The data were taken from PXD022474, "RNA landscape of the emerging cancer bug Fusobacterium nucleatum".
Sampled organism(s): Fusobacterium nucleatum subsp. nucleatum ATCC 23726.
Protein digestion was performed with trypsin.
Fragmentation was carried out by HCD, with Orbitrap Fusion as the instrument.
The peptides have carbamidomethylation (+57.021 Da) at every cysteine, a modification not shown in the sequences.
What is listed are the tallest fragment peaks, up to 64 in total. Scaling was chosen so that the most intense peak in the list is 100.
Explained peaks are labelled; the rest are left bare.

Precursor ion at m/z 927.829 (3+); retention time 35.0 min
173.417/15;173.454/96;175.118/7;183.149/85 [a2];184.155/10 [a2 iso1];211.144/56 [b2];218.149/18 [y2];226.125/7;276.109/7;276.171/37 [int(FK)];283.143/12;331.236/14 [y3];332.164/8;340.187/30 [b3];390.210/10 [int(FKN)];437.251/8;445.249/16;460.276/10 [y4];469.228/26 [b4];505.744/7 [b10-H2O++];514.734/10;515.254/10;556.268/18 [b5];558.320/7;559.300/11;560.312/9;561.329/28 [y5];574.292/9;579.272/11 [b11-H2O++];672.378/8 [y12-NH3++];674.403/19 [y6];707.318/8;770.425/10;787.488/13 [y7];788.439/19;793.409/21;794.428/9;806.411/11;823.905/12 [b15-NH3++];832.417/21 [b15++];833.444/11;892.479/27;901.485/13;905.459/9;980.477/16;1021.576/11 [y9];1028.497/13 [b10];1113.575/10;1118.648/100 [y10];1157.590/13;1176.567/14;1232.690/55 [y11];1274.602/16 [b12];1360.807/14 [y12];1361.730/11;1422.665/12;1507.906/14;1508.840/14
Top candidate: [Delta:H(2)C(2)]-ALEESKGGETFVFKNPSFLITELAK, 0.90
Modified residues: an acetaldehyde adduct on the N-terminus; Calculated mass: 2780.4636 Da; Backbone bonds with an ion: 16 of 24; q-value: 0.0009